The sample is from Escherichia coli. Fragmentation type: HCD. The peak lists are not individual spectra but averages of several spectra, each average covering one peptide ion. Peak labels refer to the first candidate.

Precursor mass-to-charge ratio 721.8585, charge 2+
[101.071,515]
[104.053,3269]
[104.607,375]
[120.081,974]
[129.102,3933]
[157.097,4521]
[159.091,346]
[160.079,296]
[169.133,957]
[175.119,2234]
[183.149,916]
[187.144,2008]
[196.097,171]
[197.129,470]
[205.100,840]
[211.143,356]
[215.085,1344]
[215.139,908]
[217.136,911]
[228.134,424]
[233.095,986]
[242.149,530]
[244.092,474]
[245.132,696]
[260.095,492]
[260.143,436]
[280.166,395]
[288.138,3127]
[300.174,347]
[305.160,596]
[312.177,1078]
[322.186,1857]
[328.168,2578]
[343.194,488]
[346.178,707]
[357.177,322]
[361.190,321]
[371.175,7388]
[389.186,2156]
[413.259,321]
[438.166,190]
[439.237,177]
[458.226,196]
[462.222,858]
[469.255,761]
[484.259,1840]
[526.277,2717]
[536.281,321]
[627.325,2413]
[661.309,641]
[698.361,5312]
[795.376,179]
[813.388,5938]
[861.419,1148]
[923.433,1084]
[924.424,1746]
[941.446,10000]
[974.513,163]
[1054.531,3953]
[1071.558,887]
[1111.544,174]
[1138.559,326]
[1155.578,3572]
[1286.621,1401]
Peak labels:
| m/z | ion |
|---|---|
| 175.119 | y1 |
| 322.186 | y2 |
| 469.255 | y3 |
| 526.277 | y4 |
| 627.325 | y5 |
| 698.361 | y6 |
| 813.388 | y7 |
| 941.446 | y8 |
| 1054.531 | y9 |
| 1155.578 | y10 |
| 1286.621 | y11 |
| 157.097 | b1 |
| 288.138 | b2 |
| 389.186 | b3 |
| 305.160 | y2-NH3 |
| 795.376 | y7-H2O |
| 923.433 | y8-H2O |
| 924.424 | y8-NH3 |
| 462.222 | y8-H2O++ |
| 1138.559 | y10-NH3 |
| 371.175 | b3-H2O |
| 484.259 | b4-H2O |
| 129.102 | a1 |
| 260.143 | a2 |
| 361.190 | a3 |
| 187.144 | int TL-CO |
| 197.129 | int TL-H2O |
| 205.100 | int GF |
| 215.085 | int MT-H2O |
| 215.139 | int TL |
| 233.095 | int MT |
| 242.149 | int LQ |
| 244.092 | int QD |
| 328.168 | int MTL-H2O |
| 343.194 | int TLQ |
| 346.178 | int MTL |
| 357.177 | int LQD |
| 458.226 | int TLQD |
| 101.071 | imm Q |
| 104.053 | imm M |
| 120.081 | imm F |
Top hit: [Carbamyl]-LMTLQDATGFFR
Estimated probability: 99%
Modified residues: carbamylation on the N-terminus
Elemental formula: C64H99N17O19S
Monoisotopic mass: 1441.7024 Da
Cleavages seen: 11 of 11
Organism: Escherichia coli
Order not shown by the fragments: none